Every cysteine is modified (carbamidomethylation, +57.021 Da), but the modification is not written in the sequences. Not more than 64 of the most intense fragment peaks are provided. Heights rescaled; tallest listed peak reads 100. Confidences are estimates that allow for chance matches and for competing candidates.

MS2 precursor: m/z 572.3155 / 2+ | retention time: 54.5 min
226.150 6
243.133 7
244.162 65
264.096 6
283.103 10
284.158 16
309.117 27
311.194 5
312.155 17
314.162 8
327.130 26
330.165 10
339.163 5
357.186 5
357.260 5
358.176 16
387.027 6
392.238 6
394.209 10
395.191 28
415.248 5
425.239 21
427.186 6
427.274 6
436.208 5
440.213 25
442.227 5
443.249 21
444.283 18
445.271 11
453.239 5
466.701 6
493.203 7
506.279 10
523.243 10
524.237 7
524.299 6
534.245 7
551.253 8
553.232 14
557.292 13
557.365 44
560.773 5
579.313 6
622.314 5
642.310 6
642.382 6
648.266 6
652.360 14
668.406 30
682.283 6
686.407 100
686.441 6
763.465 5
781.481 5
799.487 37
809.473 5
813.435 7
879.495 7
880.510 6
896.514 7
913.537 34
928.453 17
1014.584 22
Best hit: ETNLELSLPK
Est. probability: 99%
Mods: none
Formula: C50H86N12O18
Mass error: -1.6 ppm
Bonds covered: 7 of 9
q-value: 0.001
Measured neutral mass: 1142.616 Da
Peak annotations:
243.133  int. LE
244.162  y2
312.155  int. ELS-H2O
327.130  b3-H2O
330.165  int. ELS
440.213  b4-H2O
443.249  int. LELS
444.283  y4
557.365  y5
668.406  y6-H2O
686.407  y6
781.481  y7-H2O
799.487  y7
896.514  y8-NH3
913.537  y8
1014.584  y9

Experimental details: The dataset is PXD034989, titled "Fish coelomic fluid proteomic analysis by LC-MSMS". The proteins were cleaved with trypsin. Instrument = timsTOF Pro.